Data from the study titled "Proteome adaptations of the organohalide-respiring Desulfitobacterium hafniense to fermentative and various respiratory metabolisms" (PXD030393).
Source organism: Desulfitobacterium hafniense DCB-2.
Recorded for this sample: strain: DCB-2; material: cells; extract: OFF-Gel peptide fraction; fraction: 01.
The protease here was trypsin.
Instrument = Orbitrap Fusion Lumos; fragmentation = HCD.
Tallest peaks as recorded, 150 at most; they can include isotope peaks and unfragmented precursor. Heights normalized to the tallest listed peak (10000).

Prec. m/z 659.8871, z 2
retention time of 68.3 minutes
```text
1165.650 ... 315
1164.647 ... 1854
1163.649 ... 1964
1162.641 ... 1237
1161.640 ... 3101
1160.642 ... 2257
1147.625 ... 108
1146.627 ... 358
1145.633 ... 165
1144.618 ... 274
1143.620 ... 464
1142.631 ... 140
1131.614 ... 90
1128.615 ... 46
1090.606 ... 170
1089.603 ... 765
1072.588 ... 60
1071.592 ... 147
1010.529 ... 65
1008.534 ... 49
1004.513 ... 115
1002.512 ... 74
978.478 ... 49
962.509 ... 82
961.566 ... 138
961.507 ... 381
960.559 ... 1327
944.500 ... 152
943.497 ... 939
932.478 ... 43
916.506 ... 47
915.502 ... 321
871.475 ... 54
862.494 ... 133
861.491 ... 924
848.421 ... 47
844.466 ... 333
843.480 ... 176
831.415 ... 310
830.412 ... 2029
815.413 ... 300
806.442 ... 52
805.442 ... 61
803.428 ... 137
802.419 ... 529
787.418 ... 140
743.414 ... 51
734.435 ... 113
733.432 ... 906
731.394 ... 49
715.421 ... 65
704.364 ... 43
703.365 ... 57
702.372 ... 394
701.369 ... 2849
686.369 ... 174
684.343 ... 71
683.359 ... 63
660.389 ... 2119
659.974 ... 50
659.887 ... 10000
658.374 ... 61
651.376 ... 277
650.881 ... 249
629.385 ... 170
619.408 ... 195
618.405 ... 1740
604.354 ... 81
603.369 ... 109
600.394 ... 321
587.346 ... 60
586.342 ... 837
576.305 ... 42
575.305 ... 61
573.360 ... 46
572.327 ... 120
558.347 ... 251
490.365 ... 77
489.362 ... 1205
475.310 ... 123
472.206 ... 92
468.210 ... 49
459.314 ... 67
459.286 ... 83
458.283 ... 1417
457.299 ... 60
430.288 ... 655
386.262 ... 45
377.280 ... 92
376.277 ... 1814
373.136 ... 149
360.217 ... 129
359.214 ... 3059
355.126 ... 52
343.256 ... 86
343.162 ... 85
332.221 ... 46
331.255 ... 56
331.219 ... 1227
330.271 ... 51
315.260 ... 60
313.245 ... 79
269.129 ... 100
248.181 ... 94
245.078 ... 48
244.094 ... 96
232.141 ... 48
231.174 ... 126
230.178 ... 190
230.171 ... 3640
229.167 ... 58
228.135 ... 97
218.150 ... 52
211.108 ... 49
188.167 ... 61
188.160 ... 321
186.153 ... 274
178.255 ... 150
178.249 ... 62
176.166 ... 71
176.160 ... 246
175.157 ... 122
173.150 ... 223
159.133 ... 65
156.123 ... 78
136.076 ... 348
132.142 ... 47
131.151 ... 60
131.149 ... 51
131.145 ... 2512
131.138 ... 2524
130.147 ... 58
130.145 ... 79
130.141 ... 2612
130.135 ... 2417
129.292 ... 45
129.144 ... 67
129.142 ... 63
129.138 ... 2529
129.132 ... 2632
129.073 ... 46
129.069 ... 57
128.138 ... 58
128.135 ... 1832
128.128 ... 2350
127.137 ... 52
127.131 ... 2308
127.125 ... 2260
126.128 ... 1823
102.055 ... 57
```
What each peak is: 102.055: E immonium, 126.128: reporter ion, 127.125: reporter ion, 127.131: reporter ion, 127.137: reporter ion, 128.128: reporter ion, 128.135: reporter ion, 128.138: reporter ion, 129.132: reporter ion, 129.138: reporter ion, 129.142: reporter ion, 129.144: reporter ion, 130.135: reporter ion, 130.141: reporter ion, 130.145: reporter ion, 130.147: reporter ion, 131.138: reporter ion, 131.145: reporter ion, 131.149: reporter ion, 131.151: reporter ion, 228.135: internal-VQ, 230.171: intact tag, 231.174: intact tag+i, 244.094: internal-QD, 245.078: internal-DE, 331.219: a(1), 332.221: a(1)+i, 343.162: internal-VQD, 355.126: internal-QDE-H2O, 359.214: b(1), 360.217: b(1)+i, 373.136: internal-QDE, 376.277: y(1), 377.280: y(1)+i, 430.288: a(2), 458.283: b(2), 459.286: b(2)+i, 472.206: internal-VQDE, 489.362: y(2), 490.365: y(2)+i, 558.347: a(3), 586.342: b(3), 587.346: b(3)+i, 600.394: y(3)-H2O, 618.405: y(3), 619.408: y(3)+i, 650.881: precursor-H2O(2+), 651.376: precursor-NH3(2+), 659.887: precursor(2+), 660.389: precursor(2+)+i, 683.359: b(4)-H2O, 684.343: b(4)-NH3, 701.369: b(4), 702.372: b(4)+i, 715.421: y(4)-H2O, 733.432: y(4), 734.435: y(4)+i, 802.419: a(5), 803.428: a(5)+i, 830.412: b(5), 831.415: b(5)+i, 843.480: y(5)-H2O, 844.466: y(5)-NH3, 861.491: y(5), 862.494: y(5)+i, 915.502: a(6), 916.506: a(6)+i, 943.497: b(6), 944.500: b(6)+i, 960.559: y(6), 961.566: y(6)+i
Peptide candidates:
1. (+229.16)-EVQDELK(+229.16): almost certain
Molecular formula: C52[13C]8H101N11[15N]2O19 | Precursor error: +3.8 ppm | Bond coverage: 6 of 6 | From protein: Fumarylacetoacetate (FAA) hydrolase (Dhaf_1979, B8FRA4)